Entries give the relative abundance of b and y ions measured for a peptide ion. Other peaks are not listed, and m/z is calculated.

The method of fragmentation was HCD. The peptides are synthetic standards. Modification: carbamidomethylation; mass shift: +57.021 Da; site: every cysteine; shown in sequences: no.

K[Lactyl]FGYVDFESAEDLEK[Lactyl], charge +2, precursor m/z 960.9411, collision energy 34
348.19 634 b2
405.21 999 b3
568.28 182 b4
576.29 249 y4
705.33 212 y5
776.37 265 y6
863.40 255 y7
992.44 134 y8
1139.51 270 y9
1254.54 596 y10
1353.61 265 y11
1573.69 350 y13
1573.71 350 b13

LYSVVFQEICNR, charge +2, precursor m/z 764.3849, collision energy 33
175.12 152 y1
277.15 299 b2
289.16 54 y2
364.19 202 b3
449.19 128 y3
463.26 36 b4
562.28 166 y4
562.32 29 b5
691.32 224 y5
819.38 371 y6
966.45 999 y7
1065.51 757 y8
1164.58 150 y9
1251.61 469 y10
1414.68 28 y11

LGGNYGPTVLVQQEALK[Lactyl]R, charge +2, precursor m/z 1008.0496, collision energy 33
171.11 130 b2
175.12 710 y1
228.13 123 b3
342.18 161 b4
375.24 152 y2
488.32 69 y3
505.24 92 b5
559.36 171 y4
562.26 97 b6
688.40 90 y5
816.46 190 y6
944.52 543 y7
1043.58 617 y8
1156.67 999 y9
1255.74 233 y10
1510.86 510 y13
1673.92 60 y14